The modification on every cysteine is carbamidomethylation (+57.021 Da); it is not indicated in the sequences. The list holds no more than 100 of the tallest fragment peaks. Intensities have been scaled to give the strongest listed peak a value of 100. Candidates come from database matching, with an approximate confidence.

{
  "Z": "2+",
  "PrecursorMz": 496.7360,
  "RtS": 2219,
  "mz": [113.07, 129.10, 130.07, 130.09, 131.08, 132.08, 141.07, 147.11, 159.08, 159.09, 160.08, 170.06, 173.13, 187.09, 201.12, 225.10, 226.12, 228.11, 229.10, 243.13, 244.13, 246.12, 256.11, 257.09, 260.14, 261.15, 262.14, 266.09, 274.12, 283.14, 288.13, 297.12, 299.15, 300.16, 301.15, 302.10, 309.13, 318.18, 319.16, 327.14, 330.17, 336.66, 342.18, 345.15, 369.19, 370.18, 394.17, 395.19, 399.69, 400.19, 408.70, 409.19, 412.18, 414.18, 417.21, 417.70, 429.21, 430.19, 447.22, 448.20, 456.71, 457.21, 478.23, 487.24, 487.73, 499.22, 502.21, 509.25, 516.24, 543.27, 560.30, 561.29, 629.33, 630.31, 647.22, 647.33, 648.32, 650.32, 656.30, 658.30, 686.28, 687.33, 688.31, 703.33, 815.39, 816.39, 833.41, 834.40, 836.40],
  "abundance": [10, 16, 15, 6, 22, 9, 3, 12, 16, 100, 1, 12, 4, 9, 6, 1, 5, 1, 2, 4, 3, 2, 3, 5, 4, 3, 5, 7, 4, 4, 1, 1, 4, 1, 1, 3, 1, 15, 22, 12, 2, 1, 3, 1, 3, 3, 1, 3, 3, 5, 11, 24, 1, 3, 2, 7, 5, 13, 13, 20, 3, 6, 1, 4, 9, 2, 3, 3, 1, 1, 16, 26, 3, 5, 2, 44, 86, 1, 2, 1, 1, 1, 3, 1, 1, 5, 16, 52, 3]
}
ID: GTWSLEGN[Deamidated]K (almost certain)
Mods: deamidation on N8 | Elemental formula: C43H65N11O16 | Mass error: -3.7 ppm | Explained intensity: 66% | Neutral mass: 991.457 Da | Residues the ladder does not order: G1-T2
Annotation: 129.10: y(1)-H2O; 130.09: y(1)-NH3; 131.08: a(2); 141.07: b(2)-H2O; 147.11: y(1); 159.08: b(2); 159.09: Imm-W; 173.13: internal-SL-CO; 201.12: internal-SL; 243.13: internal-LE; 244.13: y(2)-H2O; 246.12: internal-WS-CO; 256.11: internal-WS-H2O; 260.14: internal-TW-CO; 262.14: y(2); 274.12: internal-WS; 288.13: internal-TW; 300.16: internal-LEG; 301.15: y(3)-H2O; 302.10: internal-EGN[Deamidated]; 319.16: y(3); 327.14: b(3)-H2O; 330.17: internal-SLE; 345.15: b(3); 408.70: y(7)-H2O++; 409.19: y(7)-NH3++; 414.18: b(4)-H2O; 417.70: y(7)++; 430.19: y(4)-H2O; 448.20: y(4); 487.73: parent-H2O++; 516.24: internal-WSLE; 543.27: y(5)-H2O; 561.29: y(5); 630.31: y(6)-H2O; 648.32: y(6); 656.30: b(6)-H2O; 816.39: y(7)-H2O; 834.40: y(7)

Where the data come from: Biological source: Homo sapiens. Enzyme used for proteolysis: trypsin. These are HCD spectra.